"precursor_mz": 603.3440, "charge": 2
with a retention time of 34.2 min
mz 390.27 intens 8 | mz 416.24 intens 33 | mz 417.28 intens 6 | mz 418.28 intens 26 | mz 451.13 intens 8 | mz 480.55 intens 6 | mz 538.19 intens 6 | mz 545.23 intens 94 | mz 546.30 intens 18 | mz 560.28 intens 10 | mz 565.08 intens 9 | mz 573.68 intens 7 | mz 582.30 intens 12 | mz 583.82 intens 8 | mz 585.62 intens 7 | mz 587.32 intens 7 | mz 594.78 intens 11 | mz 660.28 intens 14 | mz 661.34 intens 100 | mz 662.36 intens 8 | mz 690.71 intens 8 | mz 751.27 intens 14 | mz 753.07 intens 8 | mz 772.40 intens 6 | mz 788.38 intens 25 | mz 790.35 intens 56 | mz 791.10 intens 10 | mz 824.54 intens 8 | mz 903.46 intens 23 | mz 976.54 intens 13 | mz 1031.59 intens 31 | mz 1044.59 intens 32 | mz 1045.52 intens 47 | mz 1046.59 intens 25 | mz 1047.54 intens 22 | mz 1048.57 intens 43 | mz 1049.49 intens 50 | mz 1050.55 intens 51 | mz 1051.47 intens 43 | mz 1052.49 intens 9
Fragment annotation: y(3) +LQR (416.24); y(4) +E (545.23); y(5) +D (660.28); y(6) +Q (788.38); b(1) +[TMTpro]-L (418.28); b(2) +Q (546.30); b(3) +D (661.34); b(4) +E (790.35); b(5) +L (903.46); b(6) +Q (1031.59); b(4)-H2O (772.40); a(1) (390.27); y(3) M+1 (417.28); b(3) M+1 (662.36)
Plausible peptides:
  [TMTpro]-LQDELQR, probability 99%
PTMs: a TMTpro tag on the N-terminus
Chemical formula: C45[13C]7H89N13[15N]2O17
Calculated monoisotopic mass: 1204.6736 Da
Error: -0.2 ppm
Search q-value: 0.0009
Protein match: Cingulin (Cgn, P59242)
Species: Mus musculus

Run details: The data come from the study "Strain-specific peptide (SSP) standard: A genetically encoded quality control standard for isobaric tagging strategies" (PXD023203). Sample from Mus musculus. The sample: material: liver; mixed channels: liver from 8 mouse strains (129S1/SvImJ, A/J, C57BL/6J, CAST/EiJ, NOD/ShiLtJ, NZO/HlLtJ, PWK/PhJ, WSB/EiJ). Proteins were subjected to digestion with trypsin. Instrument and fragmentation method: Orbitrap Eclipse, CID. Low-resolution MS/MS; allow 0.5 m/z on fragment masses.